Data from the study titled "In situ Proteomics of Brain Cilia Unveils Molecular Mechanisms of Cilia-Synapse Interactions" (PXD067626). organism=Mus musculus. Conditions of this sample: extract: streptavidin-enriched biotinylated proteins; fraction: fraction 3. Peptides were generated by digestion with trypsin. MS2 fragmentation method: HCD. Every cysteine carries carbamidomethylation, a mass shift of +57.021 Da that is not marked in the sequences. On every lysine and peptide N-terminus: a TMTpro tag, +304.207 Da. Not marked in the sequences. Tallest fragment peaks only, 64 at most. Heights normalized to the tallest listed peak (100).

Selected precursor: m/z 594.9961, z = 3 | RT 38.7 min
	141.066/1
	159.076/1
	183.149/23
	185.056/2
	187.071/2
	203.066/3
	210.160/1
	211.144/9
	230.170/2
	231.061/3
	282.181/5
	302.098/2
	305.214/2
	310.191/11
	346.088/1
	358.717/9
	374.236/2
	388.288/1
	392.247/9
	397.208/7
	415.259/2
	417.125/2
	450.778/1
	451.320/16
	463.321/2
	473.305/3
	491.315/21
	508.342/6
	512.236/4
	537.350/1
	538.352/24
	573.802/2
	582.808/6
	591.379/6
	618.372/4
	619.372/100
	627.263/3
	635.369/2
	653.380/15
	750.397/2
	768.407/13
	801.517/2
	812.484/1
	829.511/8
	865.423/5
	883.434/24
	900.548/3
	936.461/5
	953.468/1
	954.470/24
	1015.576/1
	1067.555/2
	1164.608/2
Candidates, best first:
1. SVQPLADDDSK [high]
Modified residues: only the fixed ones; Chemical formula: C64[13C]14H129N15[15N]4O27; Calculated monoisotopic mass: 1781.9656 Da; Precursor mass error: +0.5 ppm; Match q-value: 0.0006; Protein match: Dual specificity calcium/calmodulin-dependent 3',5'-cyclic nucleotide phosphodiesterase 1B (Pde1b, Q01065); Position in protein: 442-452; Observed mass: 1781.966 Da; Residues the ladder does not order: none
Matched peaks: 451.320 -> y1 +K, 538.352 -> y2 +S, 653.380 -> y3 +D, 768.407 -> y4 +D, 883.434 -> y5 +D, 954.470 -> y6 +A, 1067.555 -> y7 +L, 1164.608 -> y8 +P, 582.808 -> y8^2+, 392.247 -> b1 +S, 491.315 -> b2 +V, 619.372 -> b3 +Q, 829.511 -> b5 +PL, 900.548 -> b6 +A, 1015.576 -> b7 +D, 635.369 -> y3-H2O, 750.397 -> y4-H2O, 865.423 -> y5-H2O, 936.461 -> y6-H2O, 573.802 -> y8-H2O^2+, 473.305 -> b2-H2O, 812.484 -> b5-NH3, 463.321 -> a2, 591.379 -> a3, 801.517 -> a5, 159.076 -> internal AD-CO, 183.149 -> internal PL-CO, 185.056 -> internal DS-H2O, 187.071 -> internal AD, 203.066 -> internal DS, 211.144 -> internal PL, 231.061 -> internal DD, 282.181 -> internal PLA, 302.098 -> internal ADD, 346.088 -> internal DDD, 397.208 -> internal PLAD, 417.125 -> internal ADDD, 512.236 -> internal PLADD, 627.263 -> internal PLADDD, 305.214 -> tag ion